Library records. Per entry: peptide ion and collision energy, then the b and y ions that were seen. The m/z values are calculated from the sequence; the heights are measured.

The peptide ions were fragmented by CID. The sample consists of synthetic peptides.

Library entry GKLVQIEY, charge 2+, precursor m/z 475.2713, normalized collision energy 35
398.276 100.00 b4
552.266 99.07 y4
768.461 96.19 b7
639.419 55.57 b6
182.081 46.56 y1
424.208 33.52 y3
526.335 33.11 b5
311.124 20.29 y2
384.734 18.46 b7^2
764.419 9.63 y6
651.335 6.85 y5
186.124 6.84 b2
299.208 3.66 b3
320.213 1.23 b6^2
446.761 0.32 y7^2

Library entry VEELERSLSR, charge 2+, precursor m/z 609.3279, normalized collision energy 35
495.272 100.00 y8^2
600.288 67.48 b5
430.751 33.81 y7^2
309.688 22.97 y5^2
462.267 20.63 y4
1043.537 15.31 b9
843.421 13.65 b7
229.118 8.94 b2
358.161 7.92 b3
956.505 7.53 b8
559.794 6.66 y9^2
756.389 5.34 b6
618.368 4.46 y5
175.119 4.23 y1
262.151 4.03 y2
471.245 3.65 b4
375.235 3.55 y3
522.272 2.74 b9^2
860.495 2.57 y7
374.209 1.87 y6^2
422.214 1.58 b7^2
747.411 1.55 y6
989.537 1.45 y8
1118.580 0.27 y9

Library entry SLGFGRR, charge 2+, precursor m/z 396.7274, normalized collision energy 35
388.242 100.00 y3
296.669 51.51 y5^2
592.331 41.24 y5
175.119 39.97 y1
201.123 34.40 b2
618.336 33.25 b6
353.211 25.10 y6^2
258.145 15.61 b3
268.159 11.07 y4^2
535.310 7.28 y4
331.220 6.43 y2
462.235 2.49 b5
405.213 1.62 b4
705.415 0.32 y6

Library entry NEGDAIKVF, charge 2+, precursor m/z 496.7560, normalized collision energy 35
749.419 100.00 y7
827.426 67.87 b8
393.250 46.61 y3
487.178 41.02 b5
244.093 38.50 b2
600.262 29.64 b6
166.086 29.25 y1
728.357 27.95 b7
265.155 24.77 y2
577.371 20.92 y5
414.217 18.49 b8^2
506.334 17.05 y4
416.141 16.63 b4
692.398 12.68 y6
301.114 6.21 b3
439.735 5.58 y8^2
364.682 3.29 b7^2
375.213 1.41 y7^2
878.462 0.86 y8
346.703 0.15 y6^2

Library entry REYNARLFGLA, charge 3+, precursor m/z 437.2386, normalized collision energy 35
610.830 100.00 b10^2
554.288 15.28 b9^2
525.778 5.76 b8^2
452.243 1.41 b7^2
260.160 1.07 y3
395.701 0.64 b6^2
431.251 0.46 y8^2
563.257 0.43 b4
203.139 0.42 y2
676.414 0.33 y6
317.651 0.22 b5^2
520.313 0.17 y5
338.711 0.15 y6^2
374.229 0.10 y7^2
634.294 0.09 b5
747.451 0.06 y7
225.111 0.06 b3^2
282.132 0.06 b4^2
577.304 0.06 y10^2
286.151 0.06 b2
449.214 0.04 b3

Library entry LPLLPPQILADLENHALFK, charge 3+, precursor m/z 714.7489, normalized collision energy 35
853.467 100.00 y15^2
910.009 19.17 y16^2
966.551 14.27 y17^2
324.228 8.84 b3
437.312 8.17 b4
804.941 3.97 y14^2
1015.078 3.96 y18^2
615.361 2.89 y5
971.531 2.84 y8
579.301 2.73 y10^2
211.144 2.52 b2
872.560 2.30 b8
486.269 2.12 y8^2
534.365 2.01 b5
925.033 1.73 b17^2
759.476 1.57 b7
868.491 1.43 b16^2
858.447 1.30 y7
635.843 1.26 y11^2
729.404 1.18 y6
407.265 1.10 y3
1086.558 1.05 y9
1157.595 0.88 y10
294.181 0.83 y2
998.567 0.79 b18^2
478.302 0.71 y4
543.783 0.66 y9^2
756.414 0.64 y13^2
985.644 0.63 b9
1171.708 0.56 b11
631.418 0.50 b6
1056.682 0.46 b10
1270.679 0.37 y11
365.206 0.36 y6^2
1284.793 0.09 b12
1608.874 0.07 y14
1383.763 0.07 y12
308.184 0.06 y5^2
1527.878 0.04 b14
239.655 0.03 y4^2

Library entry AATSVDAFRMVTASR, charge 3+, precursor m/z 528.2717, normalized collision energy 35
720.867 100.00 y13^2
577.293 57.57 y10^2
519.779 50.98 y9^2
670.343 40.77 y12^2
434.236 38.75 y4
575.290 29.17 b11^2
626.827 23.10 y11^2
460.235 16.44 b9^2
664.345 15.42 y6
484.261 10.02 y8^2
625.814 9.62 b12^2
333.188 7.17 y3
430.230 6.82 b5
533.304 6.74 y5
410.727 6.23 y7^2
661.332 4.76 b13^2
756.385 4.03 y14^2
616.294 3.94 b7
704.848 3.43 b14^2
244.129 3.21 b3
262.151 2.79 y2
1050.504 2.69 b10
545.257 2.59 b6
217.622 2.47 y4^2
175.119 2.06 y1
763.362 2.01 b8
331.161 1.66 b4
267.156 1.24 y5^2
919.463 1.15 b9
820.446 1.09 y7
167.098 0.41 y3^2
1149.572 0.33 b11
1153.578 0.17 y10
967.514 0.08 y8

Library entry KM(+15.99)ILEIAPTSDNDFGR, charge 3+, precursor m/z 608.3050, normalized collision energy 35
504.723 100.00 y9^2
815.470 97.61 b7
408.238 23.91 b7^2
744.432 22.07 b6
1008.438 20.03 y9
540.241 15.80 y10^2
723.306 10.53 y6
596.783 8.76 y11^2
631.348 8.25 b5
507.289 7.62 b9^2
379.209 7.28 y3
810.338 7.14 y7
550.805 4.16 b10^2
372.720 3.78 b6^2
796.387 3.54 b14^2
665.340 3.19 b12^2
494.236 3.09 y4
405.672 2.85 y7^2
911.385 2.85 y8
912.522 2.82 b8
456.765 1.96 b8^2
502.306 1.94 b4
1013.570 1.62 b9
824.898 1.41 b15^2
661.305 1.18 y12^2
232.140 0.95 y2
1079.475 0.88 y10
389.222 0.82 b3
362.156 0.81 y6^2
717.847 0.62 y13^2
175.119 0.51 y1
304.643 0.42 y5^2
276.138 0.39 b2
774.389 0.33 y14^2
316.178 0.31 b5^2
608.279 0.24 y5
608.318 0.24 b11^2
456.196 0.20 y8^2
195.114 0.10 b3^2
1100.602 0.09 b10
1192.559 0.02 y11

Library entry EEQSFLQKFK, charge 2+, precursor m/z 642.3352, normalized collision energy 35
897.519 100.00 y7
663.419 79.64 y5
810.487 56.49 y6
550.335 47.17 y4
294.181 40.21 y2
422.276 35.67 y3
569.282 34.99 b9^2
1137.557 33.89 b9
1025.578 28.03 y8
577.814 24.18 y9^2
862.394 19.53 b7
734.336 10.80 b6
990.489 8.87 b8
387.151 8.01 b3
259.092 7.53 b2
405.747 6.88 y6^2
621.251 6.03 b5
495.748 5.91 b8^2
474.183 4.08 b4
1154.620 0.66 y9
332.213 0.37 y5^2

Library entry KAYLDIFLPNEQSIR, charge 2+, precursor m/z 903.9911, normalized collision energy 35
843.432 100.00 y7
1103.584 51.17 y9
964.550 46.24 b8
956.516 35.77 y8
1216.668 23.49 y10
851.466 18.52 b7
1331.695 16.76 y11
704.398 15.05 b6
591.314 10.68 b5
1444.779 6.56 y12
476.287 5.78 b4
503.294 4.28 y4
1607.843 2.75 y13
746.379 2.49 y6
1304.688 2.45 b11
1678.880 2.39 y14
1632.863 1.57 b14
363.203 1.09 b3
1432.747 1.07 b12
632.336 1.00 y5
375.235 0.88 y3
1061.603 0.85 b9
1175.646 0.85 b10
804.425 0.67 y13^2
531.305 0.64 b9^2
839.944 0.63 y14^2
1519.779 0.36 b13
816.935 0.31 b14^2
588.327 0.16 b10^2
716.877 0.16 b12^2
760.393 0.14 b13^2
422.220 0.09 y7^2
288.203 0.09 y2
426.237 0.08 b7^2
552.296 0.02 y9^2

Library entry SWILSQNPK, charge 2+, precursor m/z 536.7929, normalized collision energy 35
799.467 100.00 y7
686.383 94.29 y6
274.119 82.08 b2
573.299 67.33 y5
387.203 56.88 b3
500.287 40.36 b4
486.267 20.23 y4
587.319 12.29 b5
358.208 12.27 y3
244.166 7.99 y2
829.420 7.96 b7
715.377 6.96 b6
400.237 6.34 y7^2
926.473 5.44 b8
493.277 5.37 y8^2
287.153 0.29 y5^2

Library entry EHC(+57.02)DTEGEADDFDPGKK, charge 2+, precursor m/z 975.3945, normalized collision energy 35
429.282 100.00 y4
1521.507 69.29 b13
1178.532 17.08 y11
806.404 16.97 y7
691.377 13.81 y6
958.321 12.36 b8
1259.412 12.31 b11
842.344 11.56 y15^2
1408.623 11.43 y13
992.468 10.22 y9
1144.385 9.88 b10
921.431 7.78 y8
772.257 6.60 b6
1523.650 6.30 y14
902.342 5.92 b16^2
1307.575 4.59 y12
1683.680 4.50 y15
1029.358 4.25 b9
1406.480 3.67 b12
542.166 3.65 b4
544.309 2.44 y5
829.278 2.31 b7
1121.511 2.16 y10
427.139 1.44 b3
643.214 1.08 b5
332.229 0.98 y3
1675.581 0.93 b15
761.257 0.65 b13^2
1618.560 0.36 b14
1803.676 0.27 b16
275.208 0.27 y2
838.294 0.23 b15^2
630.209 0.20 b11^2
762.328 0.10 y14^2
515.183 0.07 b9^2
479.664 0.07 b8^2

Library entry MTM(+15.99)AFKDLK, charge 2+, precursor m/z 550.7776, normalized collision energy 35
841.358 100.00 b7
260.197 52.64 y2
485.257 12.01 y8^2
721.424 10.16 y6
434.733 9.53 y7^2
954.442 9.23 b8
868.460 7.49 y7
650.387 5.07 y5
375.224 4.31 y3
503.319 3.47 y4
598.236 3.16 b5
451.168 2.58 b4
726.331 2.38 b6
969.507 2.28 y8
380.131 2.22 b3
233.095 1.95 b2
477.725 1.18 b8^2
421.183 0.73 b7^2
252.163 0.10 y4^2
361.216 0.07 y6^2

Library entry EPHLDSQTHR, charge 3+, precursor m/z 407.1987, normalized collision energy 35
314.662 100.00 y5^2
364.162 35.40 b3
413.226 24.98 y3
497.247 23.52 y8^2
428.717 12.75 y7^2
312.178 10.84 y2
372.175 8.27 y6^2
207.116 4.52 y3^2
175.119 3.94 y1
592.273 3.69 b5
227.103 2.89 b2
156.593 2.11 y2^2
523.239 1.70 b9^2
679.305 1.64 b6
271.146 1.20 y4^2
545.773 1.11 y9^2
239.126 1.08 b4^2
541.284 0.97 y4
628.316 0.76 y5
477.246 0.21 b4
807.363 0.19 b7
340.156 0.10 b6^2